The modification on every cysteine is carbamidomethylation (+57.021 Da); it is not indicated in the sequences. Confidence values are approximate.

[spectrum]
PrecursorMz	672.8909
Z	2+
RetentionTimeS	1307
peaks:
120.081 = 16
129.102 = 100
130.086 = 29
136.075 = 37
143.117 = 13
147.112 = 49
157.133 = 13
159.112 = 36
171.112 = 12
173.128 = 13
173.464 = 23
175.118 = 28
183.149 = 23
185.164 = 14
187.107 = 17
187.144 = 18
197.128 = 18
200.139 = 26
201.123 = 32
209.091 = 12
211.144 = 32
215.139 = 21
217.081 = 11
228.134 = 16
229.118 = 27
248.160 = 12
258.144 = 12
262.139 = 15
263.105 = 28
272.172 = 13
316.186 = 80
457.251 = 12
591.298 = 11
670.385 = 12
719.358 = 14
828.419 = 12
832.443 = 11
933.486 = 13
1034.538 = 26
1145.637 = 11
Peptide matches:
1. AKLEEVGATVTVK (fairly high, 90%)
Modified residues: none | Calculated mass: 1343.7660 Da | Precursor error: +0.9 ppm | Explained intensity: 25% | Backbone bonds with an ion: 3 of 12 | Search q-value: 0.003 | Measured neutral mass: 1343.767 Da | Order taken from the database: A1-K2, L3-V6, G7-V12
Assignments:
147.112  y1 +K
1145.637  y11
200.139  b2 +AK
670.385  b6
129.102  y1-H2O
130.086  y1-NH3

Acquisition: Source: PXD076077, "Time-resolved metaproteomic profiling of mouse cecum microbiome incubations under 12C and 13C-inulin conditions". Enzymatic digestion was performed using trypsin. How were the spectra acquired? On Orbitrap Fusion, using HCD.